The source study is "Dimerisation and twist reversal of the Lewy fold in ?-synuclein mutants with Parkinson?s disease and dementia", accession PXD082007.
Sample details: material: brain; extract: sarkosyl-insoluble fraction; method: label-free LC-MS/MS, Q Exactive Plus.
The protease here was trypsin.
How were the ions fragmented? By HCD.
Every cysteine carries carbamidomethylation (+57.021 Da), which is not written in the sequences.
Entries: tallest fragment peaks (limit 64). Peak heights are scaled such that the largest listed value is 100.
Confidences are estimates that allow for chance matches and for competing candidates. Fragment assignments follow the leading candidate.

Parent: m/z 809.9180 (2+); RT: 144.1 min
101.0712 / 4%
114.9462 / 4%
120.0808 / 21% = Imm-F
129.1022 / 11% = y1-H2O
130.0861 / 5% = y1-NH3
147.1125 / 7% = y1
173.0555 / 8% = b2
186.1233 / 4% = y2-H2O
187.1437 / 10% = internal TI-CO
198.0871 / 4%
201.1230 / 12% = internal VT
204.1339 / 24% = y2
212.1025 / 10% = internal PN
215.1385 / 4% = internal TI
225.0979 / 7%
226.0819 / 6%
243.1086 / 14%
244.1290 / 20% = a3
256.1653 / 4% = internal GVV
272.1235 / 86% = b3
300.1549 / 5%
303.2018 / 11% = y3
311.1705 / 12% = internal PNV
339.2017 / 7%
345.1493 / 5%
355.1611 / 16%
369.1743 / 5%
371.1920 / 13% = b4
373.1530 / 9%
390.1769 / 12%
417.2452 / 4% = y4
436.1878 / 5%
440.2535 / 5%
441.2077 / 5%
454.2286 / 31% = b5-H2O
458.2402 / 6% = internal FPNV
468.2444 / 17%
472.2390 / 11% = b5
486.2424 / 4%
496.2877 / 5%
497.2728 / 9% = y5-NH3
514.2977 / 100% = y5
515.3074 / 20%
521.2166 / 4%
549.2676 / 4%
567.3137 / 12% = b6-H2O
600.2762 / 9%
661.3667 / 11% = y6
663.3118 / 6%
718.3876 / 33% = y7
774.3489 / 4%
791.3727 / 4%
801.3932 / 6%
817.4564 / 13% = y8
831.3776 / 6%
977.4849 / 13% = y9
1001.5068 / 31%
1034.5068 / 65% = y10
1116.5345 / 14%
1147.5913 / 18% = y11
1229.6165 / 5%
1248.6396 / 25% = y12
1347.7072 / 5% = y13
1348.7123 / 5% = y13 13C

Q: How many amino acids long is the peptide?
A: Length: 16 residues.

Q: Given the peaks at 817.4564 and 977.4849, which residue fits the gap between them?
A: Peak-to-peak difference 160.0285; matches cysteine (C) with carbamidomethylation, residue mass 160.0306.

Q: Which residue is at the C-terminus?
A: Lysine, symbol K.

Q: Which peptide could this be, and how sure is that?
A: DGVVTIGCVGFPNVGK [99%]

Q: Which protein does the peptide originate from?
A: Guanine nucleotide-binding protein-like 1 (GNL1, P36915), residues 358 to 373.